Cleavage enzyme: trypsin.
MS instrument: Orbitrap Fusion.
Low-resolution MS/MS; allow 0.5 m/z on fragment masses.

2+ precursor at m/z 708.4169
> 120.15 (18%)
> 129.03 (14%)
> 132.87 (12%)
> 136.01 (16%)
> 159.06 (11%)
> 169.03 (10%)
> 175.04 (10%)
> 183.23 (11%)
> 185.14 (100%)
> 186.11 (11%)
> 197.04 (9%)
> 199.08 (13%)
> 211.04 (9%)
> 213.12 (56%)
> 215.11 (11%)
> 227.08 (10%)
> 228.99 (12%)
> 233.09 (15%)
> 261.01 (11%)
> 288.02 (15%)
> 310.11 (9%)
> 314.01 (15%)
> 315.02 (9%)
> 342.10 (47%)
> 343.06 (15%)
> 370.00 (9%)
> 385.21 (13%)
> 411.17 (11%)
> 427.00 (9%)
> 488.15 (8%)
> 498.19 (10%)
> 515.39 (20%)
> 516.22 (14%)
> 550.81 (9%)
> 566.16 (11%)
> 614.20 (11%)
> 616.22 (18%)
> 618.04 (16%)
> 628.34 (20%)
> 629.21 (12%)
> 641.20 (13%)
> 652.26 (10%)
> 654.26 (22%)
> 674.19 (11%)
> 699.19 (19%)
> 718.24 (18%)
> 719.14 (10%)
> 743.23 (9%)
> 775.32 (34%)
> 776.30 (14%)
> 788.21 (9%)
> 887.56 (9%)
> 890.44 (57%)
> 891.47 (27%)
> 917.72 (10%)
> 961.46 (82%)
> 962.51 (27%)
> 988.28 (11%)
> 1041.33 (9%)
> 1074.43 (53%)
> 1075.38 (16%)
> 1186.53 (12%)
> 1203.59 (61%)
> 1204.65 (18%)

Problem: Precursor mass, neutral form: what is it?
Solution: Computed: 1414.819 Da. Method: (m/z − 1.00728) × 2.

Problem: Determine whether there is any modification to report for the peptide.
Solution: No, nothing to report.

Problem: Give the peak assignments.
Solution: 175.04 (y1 +R), 288.02 (y2 +L), 515.39 (y4 +NL), 628.34 (y5 +I), 775.32 (y6 +F), 890.44 (y7 +D), 961.46 (y8 +A), 1074.43 (y9 +L), 1203.59 (y10 +E), 213.12 (b2 +LV), 342.10 (b3 +E), 641.20 (b6 +LAD), 788.21 (b7 +F), 1186.53 (y10-NH3), 185.14 (a2), 498.19 (y4-NH3 or a5), 699.19 (precursor-H2O++), 120.15 (Imm-F), 776.30 (y6 isotope), 891.47 (y7 isotope), 962.51 (y8 isotope), 1075.38 (y9 isotope), 1204.65 (y10 isotope)

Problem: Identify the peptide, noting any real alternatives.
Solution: LVELADFINLLR
Estimated probability: 99%